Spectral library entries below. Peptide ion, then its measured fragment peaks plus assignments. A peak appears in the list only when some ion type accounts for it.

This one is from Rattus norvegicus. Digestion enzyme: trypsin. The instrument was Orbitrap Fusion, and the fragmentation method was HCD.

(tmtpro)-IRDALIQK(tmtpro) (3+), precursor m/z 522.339
305.214 76 intact tag
345.217 40 b3++
380.735 20 b4++
418.298 31 b1
437.277 22 b5++
451.320 100 y1
493.819 18 b6++
557.849 19 b7++
562.351 38 y2-NH3
579.378 49 y2
672.400 68 b3-NH3
689.427 41 b3
692.462 20 y3
743.437 74 b4-NH3
760.461 16 b4
845.553 23 a5
856.521 58 b5-NH3
873.547 31 b5
958.636 53 a6
986.631 29 b6
1086.694 20 a7
1114.689 24 b7
Chance of being right: 99%

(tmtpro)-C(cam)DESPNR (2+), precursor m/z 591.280
157.097 3 int(SP-CO)
157.109 4 y1-H2O
158.093 16 y1-NH3
167.082 3 int(SP-H2O)
175.119 51 y1
185.092 3 int(SP)
212.103 23 int(PN)
272.136 17 y2-NH3
305.215 6 intact tag
369.188 39 y3-NH3
386.215 20 y3
437.251 4 a1
455.236 7 y4-H2O
456.220 12 y4-NH3
465.245 12 b1
473.247 95 y4
580.272 45 b2
584.279 21 y5-H2O
585.261 6 y5-NH3
602.290 100 y5
681.321 7 a3
700.291 4 y6-NH3
709.315 25 b3
717.316 8 y6
768.353 12 a4
778.337 9 b4-H2O
796.347 20 b4
Chance of being right: 99%

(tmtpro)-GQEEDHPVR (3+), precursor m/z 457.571
157.109 3 y1-H2O
158.093 9 y1-NH3
169.134 15 int(PV-CO)
175.119 79 y1
197.129 13 int(PV)
225.099 6 int(DH-CO)
235.119 6 int(HP)
253.093 11 int(DH)
254.653 4 y4++
257.161 5 y2-NH3
274.188 12 y2
305.215 7 intact tag
334.241 2 a1
353.230 9 y3-H2O
354.214 18 y3-NH3
362.236 35 b1
364.125 5 int(EDH-H2O)
371.240 100 y3
382.136 3 int(EDH)
462.300 8 a2
490.295 31 b2
491.273 5 y4-NH3
508.300 65 y4
591.343 8 a3
602.312 3 b3-NH3
619.338 18 b3
623.327 6 y5
720.386 2 a4
734.360 4 y6-H2O
748.381 4 b4
752.371 4 y6
845.394 3 b5-H2O
846.382 2 b5-NH3
863.407 19 b5
881.411 5 y7
Chance of being right: 99%

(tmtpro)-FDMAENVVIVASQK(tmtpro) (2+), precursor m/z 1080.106
305.215 53 intact tag
312.227 9 int(VVI)
313.187 12 int(NVV)
424.288 26 a1
451.320 70 y1
452.283 35 b1
567.311 100 b2
579.378 18 y2
666.410 45 y3
698.350 37 b3
719.440 12 y4-H2O
737.447 53 y4
769.388 45 b4
836.515 34 y5
898.429 37 b5
949.599 13 y6
1012.473 80 b6
1111.541 68 b7
1210.609 42 b8
Chance of being right: 99%

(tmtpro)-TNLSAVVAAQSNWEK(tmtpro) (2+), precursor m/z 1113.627
159.092 8 immonium W
305.215 56 intact tag
378.267 9 a1
406.262 33 b1
451.320 99 y1
492.310 10 a2
502.295 12 b2-H2O
520.305 72 b2
562.353 14 y2-H2O
580.363 43 y2
605.395 34 a3
633.390 62 b3
692.426 9 a4
702.410 25 b4-H2O
720.421 65 b4
763.463 12 a5
766.441 24 y3
773.447 30 b5-H2O
791.459 100 b5
862.531 16 a6
863.458 7 y4-NH3
880.486 12 y4
890.528 91 b6
967.515 23 y5
989.596 48 b7
1060.630 22 b8
1061.639 26 b8 13C
1166.607 12 y7
1237.644 15 y8
Chance of being right: 99%

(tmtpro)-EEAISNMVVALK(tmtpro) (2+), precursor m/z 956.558
202.083 5 int(SN)
305.215 28 intact tag
333.123 4 int(SNM)
406.263 13 a1
432.191 4 int(SNMV)
434.257 51 b1
451.320 86 y1
535.305 14 a2
563.300 70 b2
564.405 47 y2
606.342 12 a3
634.337 100 b3
635.442 55 y3
719.427 14 a4
734.511 29 y4
747.422 56 b4
816.442 7 b5-H2O
833.579 9 y5
834.454 18 b5
920.501 4 a6
930.486 12 b6-H2O
948.497 45 b6
964.616 4 y6
1051.543 6 a7
1078.660 3 y7
1079.536 48 b7
1150.608 4 a8
1160.592 2 b8-H2O
1161.580 5 b8-NH3
1165.691 7 y8
1178.606 35 b8
1260.650 3 b9-NH3
1277.674 16 b9
1348.711 9 b10
Chance of being right: 99%